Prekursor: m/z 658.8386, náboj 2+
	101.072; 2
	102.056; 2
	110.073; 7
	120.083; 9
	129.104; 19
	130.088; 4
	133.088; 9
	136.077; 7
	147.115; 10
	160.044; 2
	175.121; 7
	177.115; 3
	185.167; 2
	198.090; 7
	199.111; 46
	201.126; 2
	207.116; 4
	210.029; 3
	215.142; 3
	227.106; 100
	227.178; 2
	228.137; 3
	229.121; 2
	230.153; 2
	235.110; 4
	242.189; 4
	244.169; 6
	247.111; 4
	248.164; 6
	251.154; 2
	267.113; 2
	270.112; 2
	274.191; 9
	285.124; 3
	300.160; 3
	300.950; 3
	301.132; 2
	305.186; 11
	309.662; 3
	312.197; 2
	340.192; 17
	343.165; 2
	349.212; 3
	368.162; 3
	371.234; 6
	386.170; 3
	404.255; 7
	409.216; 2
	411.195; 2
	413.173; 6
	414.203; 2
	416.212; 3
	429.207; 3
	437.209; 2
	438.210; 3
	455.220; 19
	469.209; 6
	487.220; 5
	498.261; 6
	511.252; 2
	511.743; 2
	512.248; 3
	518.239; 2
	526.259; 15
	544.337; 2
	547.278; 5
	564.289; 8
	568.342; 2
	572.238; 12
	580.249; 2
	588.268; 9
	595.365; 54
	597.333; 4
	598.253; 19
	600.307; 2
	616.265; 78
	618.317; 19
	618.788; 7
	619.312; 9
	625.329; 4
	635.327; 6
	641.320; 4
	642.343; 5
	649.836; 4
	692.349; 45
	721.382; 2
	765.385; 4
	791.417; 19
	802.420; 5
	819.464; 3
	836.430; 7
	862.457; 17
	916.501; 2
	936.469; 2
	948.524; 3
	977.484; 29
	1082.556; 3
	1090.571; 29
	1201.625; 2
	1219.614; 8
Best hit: PEIDAVGAC(cam)VGTK - 99%
Mods: carbamidomethylation on C9; Chemical formula: C55H93N15O20S; Calculated monoisotopic mass: 1315.6442 Da; Matched intensity: 52%; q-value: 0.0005; Protein's organism: Brochothrix thermosphacta
Peak assignments: 227.106: b2; 199.111: a2; 692.349: y7; 1090.571: y11; 977.484: y10; 129.104: y1-H2O; 791.417: y8; 455.220: b4; 862.457: y9; 340.192: b3; 526.259: b5; 305.186: y3; 147.115: y1; 564.289: y5; 1219.614: y12; 404.255: y4; 498.261: a5; 248.164: y2; 635.327: y6; 625.329: b6; 130.088: y1-NH3; 649.836: p-H2O++; 597.333: a6; 300.160: internal IDA; 429.207: internal EIDA; 228.137: internal AVG; 312.197: a3; 437.209: b4-H2O; 343.165: internal DAVG; 229.121: internal ID; 230.153: y2-H2O; 102.056: immonium E; 201.126: internal ID-CO

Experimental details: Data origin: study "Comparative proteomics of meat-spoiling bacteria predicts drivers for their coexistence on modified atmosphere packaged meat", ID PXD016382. The peptides come from proteins digested with trypsin. How were the spectra acquired? On Q Exactive HF-X, using HCD.